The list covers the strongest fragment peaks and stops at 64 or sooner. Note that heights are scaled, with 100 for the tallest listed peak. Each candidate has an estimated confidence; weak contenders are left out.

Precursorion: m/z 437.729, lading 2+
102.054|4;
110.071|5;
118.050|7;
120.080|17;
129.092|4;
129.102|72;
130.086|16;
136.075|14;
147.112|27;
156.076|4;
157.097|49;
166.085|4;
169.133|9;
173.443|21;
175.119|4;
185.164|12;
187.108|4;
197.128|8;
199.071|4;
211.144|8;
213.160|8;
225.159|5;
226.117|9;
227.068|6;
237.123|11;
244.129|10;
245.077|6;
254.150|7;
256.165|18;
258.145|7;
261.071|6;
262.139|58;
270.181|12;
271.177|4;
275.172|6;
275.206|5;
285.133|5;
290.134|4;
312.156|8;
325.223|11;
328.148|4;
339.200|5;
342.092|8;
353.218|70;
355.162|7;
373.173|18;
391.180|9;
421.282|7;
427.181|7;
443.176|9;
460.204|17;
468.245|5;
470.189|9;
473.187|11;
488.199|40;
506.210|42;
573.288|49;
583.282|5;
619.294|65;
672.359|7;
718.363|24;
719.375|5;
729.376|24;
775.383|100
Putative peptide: VGVLS[Formyl]EDK - 90%
Monoisotopic mass: 873.4444 Da
Matched intensity: 58%
Residues whose order the peaks leave open: none
Peak annotations: 102.054 -> imm E; 129.102 -> a2; 130.086 -> y1-NH3; 147.112 -> y1; 157.097 -> b2; 185.164 -> internal VL-CO; 213.160 -> internal VL; 227.068 -> internal S[Formyl]E-H2O; 244.129 -> y2-H2O; 245.077 -> internal S[Formyl]E; 256.165 -> b3; 262.139 -> y2; 270.181 -> internal GVL; 373.173 -> y3-H2O; 391.180 -> y3; 473.187 -> internal LS[Formyl]ED; 488.199 -> y4-H2O; 506.210 -> y4; 619.294 -> y5; 718.363 -> y6; 775.383 -> y7

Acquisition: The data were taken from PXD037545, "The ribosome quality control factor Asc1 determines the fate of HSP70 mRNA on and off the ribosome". The sample originates from Saccharomyces cerevisiae. The sample: strain: BY4741; material: cell lysate; genotype: Asc1-3xFLAG tagged; treatment: heat shock 42°C; time: 1 h; medium: YPD; extract: anti-FLAG immunoprecipitation. The enzyme used for digestion was trypsin. Analysis was carried out on Orbitrap Fusion.